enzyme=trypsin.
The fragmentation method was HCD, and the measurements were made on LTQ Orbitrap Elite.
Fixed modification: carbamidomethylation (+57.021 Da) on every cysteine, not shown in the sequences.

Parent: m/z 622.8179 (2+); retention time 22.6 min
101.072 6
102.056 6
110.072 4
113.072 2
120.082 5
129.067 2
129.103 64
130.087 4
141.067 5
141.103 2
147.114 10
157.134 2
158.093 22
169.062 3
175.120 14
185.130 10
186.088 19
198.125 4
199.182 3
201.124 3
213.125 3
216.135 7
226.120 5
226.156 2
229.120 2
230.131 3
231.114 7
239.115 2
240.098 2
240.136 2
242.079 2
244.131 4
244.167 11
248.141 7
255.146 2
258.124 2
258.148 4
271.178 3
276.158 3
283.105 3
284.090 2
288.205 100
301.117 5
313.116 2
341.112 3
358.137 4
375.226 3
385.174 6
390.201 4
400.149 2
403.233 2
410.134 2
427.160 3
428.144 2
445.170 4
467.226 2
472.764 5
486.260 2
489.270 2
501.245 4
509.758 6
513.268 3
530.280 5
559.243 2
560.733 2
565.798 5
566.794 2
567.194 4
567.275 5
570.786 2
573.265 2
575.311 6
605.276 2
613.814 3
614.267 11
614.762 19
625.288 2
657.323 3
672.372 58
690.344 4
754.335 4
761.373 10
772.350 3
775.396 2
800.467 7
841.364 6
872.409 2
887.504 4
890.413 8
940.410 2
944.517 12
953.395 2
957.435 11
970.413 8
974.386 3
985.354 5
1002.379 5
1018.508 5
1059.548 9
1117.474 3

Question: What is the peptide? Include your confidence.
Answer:
1. NAN(+0.98)GSKPTADIR, high

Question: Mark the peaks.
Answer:
158.093  a2
169.062  b2-NH3
175.120  y1
186.088  b2
198.125  internal SK-H2O
201.124  internal DI-CO
216.135  internal SK
226.156  internal KP
229.120  internal DI
271.178  y2-NH3
283.105  b3-H2O
284.090  b3-NH3
288.205  y2
301.117  b3
341.112  b4-NH3
358.137  b4
385.174  internal PTAD
403.233  y3
427.160  b5-H2O
428.144  b5-NH3
445.170  b5
472.764  y9++
530.280  y10++
565.798  y11++
573.265  b6
613.814  prec-H2O++
672.372  y6
754.335  b8-NH3
800.467  y7
887.504  y8
940.410  b10-NH3
944.517  y9
957.435  b10
1059.548  y10